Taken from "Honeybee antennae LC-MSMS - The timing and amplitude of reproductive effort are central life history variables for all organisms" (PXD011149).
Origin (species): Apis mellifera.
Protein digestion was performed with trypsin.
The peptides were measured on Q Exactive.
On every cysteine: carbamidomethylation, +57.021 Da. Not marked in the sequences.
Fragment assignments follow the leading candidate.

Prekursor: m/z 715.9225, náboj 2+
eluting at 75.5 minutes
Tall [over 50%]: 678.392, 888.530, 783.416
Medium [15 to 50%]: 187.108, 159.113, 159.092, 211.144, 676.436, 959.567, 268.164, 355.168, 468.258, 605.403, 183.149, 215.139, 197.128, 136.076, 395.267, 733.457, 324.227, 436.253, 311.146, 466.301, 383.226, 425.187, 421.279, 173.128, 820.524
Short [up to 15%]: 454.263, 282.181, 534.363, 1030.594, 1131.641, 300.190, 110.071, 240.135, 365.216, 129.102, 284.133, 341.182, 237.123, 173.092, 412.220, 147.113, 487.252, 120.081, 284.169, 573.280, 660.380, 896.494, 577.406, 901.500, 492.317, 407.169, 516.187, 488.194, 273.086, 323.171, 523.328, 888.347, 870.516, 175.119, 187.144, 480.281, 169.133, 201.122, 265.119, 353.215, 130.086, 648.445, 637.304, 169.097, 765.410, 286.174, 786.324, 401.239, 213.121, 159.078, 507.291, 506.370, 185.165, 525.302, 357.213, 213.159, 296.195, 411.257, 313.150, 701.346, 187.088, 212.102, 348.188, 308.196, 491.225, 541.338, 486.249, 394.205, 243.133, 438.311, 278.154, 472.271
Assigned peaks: y7 678.392, y9 888.530, b2 187.108, a2 159.113, y10 959.567, internal LTA-H2O 268.164, y4 355.168, y5 468.258, internal PLPLLA 605.403, internal LPL 324.227, internal PLLAA 466.301, b4-H2O 383.226, internal PLPL 421.279, b5-H2O 454.263, b3-H2O 282.181, internal PLPLL 534.363, y11 1030.594, y12 1131.641, b3 300.190, Imm-H 110.071, internal AAP 240.135, y3 284.133, internal TAAP 341.182, y10^2 480.281, internal AAPL 353.215, b2-H2O 169.097, internal LTA 286.174, b4 401.239, b6-H2O 525.302, internal LTAA 357.213, internal PLP 308.196, b5 472.271
Match: SVLTAAPLPLLAAGH - almost certain, 99%
Elemental formula: C66H111N17O18
Explained intensity: 50%
Backbone bonds with an ion: 9 of 14
Source protein: Uncharacterized protein LOC107965367 (LOC107965367, A0A7M7ILH5)
Protein positions: 68-82
Organism: Apis mellifera
Order not fixed by the main ion series: S1-V2, P7-L8, P9-L10, A13-H15